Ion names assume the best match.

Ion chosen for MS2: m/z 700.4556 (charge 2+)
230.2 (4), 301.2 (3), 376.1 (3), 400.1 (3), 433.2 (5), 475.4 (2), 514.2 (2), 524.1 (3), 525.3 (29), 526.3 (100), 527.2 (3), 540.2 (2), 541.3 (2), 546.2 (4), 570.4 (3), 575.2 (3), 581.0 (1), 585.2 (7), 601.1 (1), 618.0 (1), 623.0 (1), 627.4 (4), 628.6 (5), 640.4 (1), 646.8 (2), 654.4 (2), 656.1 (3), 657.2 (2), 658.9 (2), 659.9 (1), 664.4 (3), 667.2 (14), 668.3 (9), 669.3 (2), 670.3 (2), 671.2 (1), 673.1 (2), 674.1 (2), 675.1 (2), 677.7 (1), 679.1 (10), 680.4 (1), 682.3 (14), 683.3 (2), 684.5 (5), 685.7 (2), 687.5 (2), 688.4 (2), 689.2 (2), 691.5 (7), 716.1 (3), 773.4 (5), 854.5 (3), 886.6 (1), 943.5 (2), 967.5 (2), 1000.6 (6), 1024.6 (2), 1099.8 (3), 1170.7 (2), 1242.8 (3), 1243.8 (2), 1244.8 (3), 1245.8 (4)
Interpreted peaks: 376.1 is y1+; 433.2 is y2+; 546.2 is y3+; 773.4 is y5+; 1000.6 is y8+; 1099.8 is y9+; 301.2 is b1+; 400.1 is b2+; 627.4 is b5+; 684.5 is b6+; 854.5 is b7+; 967.5 is b8+; 1024.6 is b9+; 691.5 is parent-H2O++
Best hit: (tmt)-AVGGLGK(ac)LGK(tmt)
Estimated confidence: strong, 90%
PTMs: a TMT 6/10/11-plex tag on the N-terminus, acetylation on K7 and a TMT 6/10/11-plex tag on K10
Error: +0.2 ppm
Protein match: Dermcidin (DCD, P81605)
Location: 76-85
Measured neutral mass: 1398.897 Da
Stretches of unproven order: G3-L5

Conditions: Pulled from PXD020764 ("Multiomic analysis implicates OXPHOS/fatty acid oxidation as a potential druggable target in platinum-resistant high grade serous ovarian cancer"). The sample was prepared from Homo sapiens. The sample: material: cells; health: high grade serous ovarian cancer; extract: acetyl-lysine peptide enrichment (acetylome); multiplexed conditions: cell line pairs (platinum-sensitive and resistant), carboplatin 8 h, 24 h or vehicle, plus bridge channel. The peptides result from digestion with trypsin. Instrument = Orbitrap Fusion; fragmentation = CID. Fragments were measured at unit resolution, so match them within 0.5 m/z.